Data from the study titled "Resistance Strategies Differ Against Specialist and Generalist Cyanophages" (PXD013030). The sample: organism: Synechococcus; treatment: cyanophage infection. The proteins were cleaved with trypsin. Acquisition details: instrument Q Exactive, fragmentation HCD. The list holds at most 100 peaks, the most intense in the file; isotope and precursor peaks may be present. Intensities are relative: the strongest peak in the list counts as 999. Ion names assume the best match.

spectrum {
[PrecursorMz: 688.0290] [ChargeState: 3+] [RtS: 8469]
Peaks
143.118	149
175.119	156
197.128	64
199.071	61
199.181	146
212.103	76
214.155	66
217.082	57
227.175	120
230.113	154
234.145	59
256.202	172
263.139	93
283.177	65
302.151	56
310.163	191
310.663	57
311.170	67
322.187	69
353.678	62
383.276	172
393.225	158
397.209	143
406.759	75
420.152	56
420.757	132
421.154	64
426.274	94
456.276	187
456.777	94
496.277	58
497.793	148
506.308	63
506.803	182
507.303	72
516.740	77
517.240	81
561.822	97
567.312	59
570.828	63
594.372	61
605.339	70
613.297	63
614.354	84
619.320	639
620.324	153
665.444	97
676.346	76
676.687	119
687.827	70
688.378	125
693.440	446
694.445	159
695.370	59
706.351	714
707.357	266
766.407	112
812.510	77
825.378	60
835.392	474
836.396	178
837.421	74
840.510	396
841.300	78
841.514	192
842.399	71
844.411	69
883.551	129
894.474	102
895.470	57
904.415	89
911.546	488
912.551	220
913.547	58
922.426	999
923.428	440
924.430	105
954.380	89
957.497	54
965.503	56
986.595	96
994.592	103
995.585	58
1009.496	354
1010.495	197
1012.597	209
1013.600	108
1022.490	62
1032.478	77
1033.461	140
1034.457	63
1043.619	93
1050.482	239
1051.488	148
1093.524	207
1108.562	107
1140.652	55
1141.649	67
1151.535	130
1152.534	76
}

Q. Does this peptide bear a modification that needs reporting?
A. None.

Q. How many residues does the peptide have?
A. The peptide has 19 residues.

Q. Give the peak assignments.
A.
y(1) 175.119
int(SE-H2O) 199.071
a(2) 199.181
int(PGG) 212.103
int(SE) 217.082
b(2) 227.175
int(TQ) 230.113
y(5)++ 310.163
y(5)++ iso1 310.663
int(PGGV) 311.170
y(2) 322.187
y(6)++ 353.678
b(3) 383.276
y(3) 393.225
b(8)++ 420.757
b(9)++ 456.276
b(9)++ iso1 456.777
b(10)-H2O++ 497.793
b(10)++ 506.803
b(10)++ iso1 507.303
y(9)-H2O++ 516.740
y(9)-H2O++ iso1 517.240
b(11)-H2O++ 561.822
b(11)++ 570.828
b(6) 594.372
b(12)-H2O++ 605.339
y(5) 619.320
y(5) iso1 620.324
a(7) 665.444
b(7) 693.440
b(7) iso1 694.445
y(6) 706.351
y(6) iso1 707.357
a(8) 812.510
y(7) 835.392
y(7) iso1 836.396
b(8) 840.510
b(8) iso1 841.514
a(9) 883.551
y(8)-H2O 904.415
b(9) 911.546
b(9) iso1 912.551
b(9) iso2 913.547
y(8) 922.426
y(8) iso1 923.428
y(8) iso2 924.430
b(10)-H2O 994.592
b(10)-H2O iso1 995.585
b(10) 1012.597
b(10) iso1 1013.600
y(9)-H2O 1032.478
y(9)-NH3 1033.461
y(9)-NH3 iso1 1034.457
y(9) 1050.482
y(9) iso1 1051.488
b(11) 1140.652
b(11) iso1 1141.649
y(10) 1151.535
y(10) iso1 1152.534

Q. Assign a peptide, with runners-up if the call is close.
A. ILRPGGVFATQSESPEAFR
Posterior probability: 99%
Runners-up: none

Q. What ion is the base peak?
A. At m/z 922.426 the ion is y(8), which denotes the last 8 residues (SESPEAFR), charge 1+.

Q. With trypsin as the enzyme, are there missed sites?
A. Zero.

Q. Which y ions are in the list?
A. y1, y2, y3, y5, y6, y7, y8, y9 and y10.

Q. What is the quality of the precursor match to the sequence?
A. Computed m/z 688.0287, giving +0.4 ppm error.